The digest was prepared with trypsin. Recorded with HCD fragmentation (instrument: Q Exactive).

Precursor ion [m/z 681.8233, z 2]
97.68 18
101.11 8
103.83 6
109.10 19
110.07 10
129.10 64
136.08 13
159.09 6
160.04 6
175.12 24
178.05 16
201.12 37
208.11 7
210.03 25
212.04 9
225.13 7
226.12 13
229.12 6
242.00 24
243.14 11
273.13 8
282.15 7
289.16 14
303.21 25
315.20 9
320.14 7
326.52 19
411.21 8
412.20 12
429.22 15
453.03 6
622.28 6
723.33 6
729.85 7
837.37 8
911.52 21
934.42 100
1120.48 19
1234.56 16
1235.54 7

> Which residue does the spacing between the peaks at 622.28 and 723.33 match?
The residue mass of threonine (T) is 101.05, which matches the gap of 101.05.

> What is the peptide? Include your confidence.
KNWPNTGMGMAR
How sure: 99%

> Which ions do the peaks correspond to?
y9 934.42, y1 175.12, b3 429.22, b2-NH3 226.12, b3-NH3 412.20, b2 243.14, y8 837.37, b3-H2O 411.21, a1 101.11, b2-H2O 225.13, y7 723.33, imm W 159.09, y6 622.28

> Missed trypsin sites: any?
n = 1; after K1.